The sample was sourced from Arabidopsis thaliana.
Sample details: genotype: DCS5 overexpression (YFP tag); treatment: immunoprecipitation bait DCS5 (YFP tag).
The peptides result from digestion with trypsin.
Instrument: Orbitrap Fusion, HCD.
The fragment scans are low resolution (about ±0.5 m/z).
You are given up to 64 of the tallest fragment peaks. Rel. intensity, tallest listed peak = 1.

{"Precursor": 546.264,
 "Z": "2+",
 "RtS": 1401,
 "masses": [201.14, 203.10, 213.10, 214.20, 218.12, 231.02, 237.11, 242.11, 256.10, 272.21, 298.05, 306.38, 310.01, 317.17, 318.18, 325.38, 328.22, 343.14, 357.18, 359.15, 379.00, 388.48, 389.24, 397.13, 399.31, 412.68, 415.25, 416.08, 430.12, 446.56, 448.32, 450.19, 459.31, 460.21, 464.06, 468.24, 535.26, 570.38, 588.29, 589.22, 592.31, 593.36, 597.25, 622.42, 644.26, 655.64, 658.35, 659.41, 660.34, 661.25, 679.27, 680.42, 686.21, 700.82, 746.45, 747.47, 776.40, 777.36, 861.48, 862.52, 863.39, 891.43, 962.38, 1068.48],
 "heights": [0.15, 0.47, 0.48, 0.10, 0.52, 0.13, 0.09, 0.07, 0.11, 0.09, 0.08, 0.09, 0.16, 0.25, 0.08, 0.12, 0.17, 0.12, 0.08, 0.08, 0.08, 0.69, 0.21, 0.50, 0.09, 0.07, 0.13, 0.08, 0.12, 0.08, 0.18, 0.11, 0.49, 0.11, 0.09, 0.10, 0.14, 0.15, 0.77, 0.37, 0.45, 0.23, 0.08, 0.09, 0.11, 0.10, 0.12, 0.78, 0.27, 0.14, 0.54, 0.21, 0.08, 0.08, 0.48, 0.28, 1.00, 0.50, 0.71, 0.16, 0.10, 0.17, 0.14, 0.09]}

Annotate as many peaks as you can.
218.12: y2
317.17: y3
388.48: y4
459.31: y5
588.29: y6
659.41: y7
746.45: y8
861.48: y9
962.38: y10
231.02: b2
201.14: y2-NH3
570.38: y6-H2O
213.10: b2-H2O
328.22: b3-H2O
415.25: b4-H2O
686.21: b7-H2O
203.10: a2
460.21: y5+i
589.22: y6+i
660.34: y7+i
747.47: y8+i
862.52: y9+i

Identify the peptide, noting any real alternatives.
{"ETDSAEAAVAK": "99%"}

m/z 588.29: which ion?
At m/z 588.29 the ion is y6, which denotes the last 6 residues (EAAVAK), charge 1+.

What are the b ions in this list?
b2.

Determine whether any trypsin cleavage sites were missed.
No.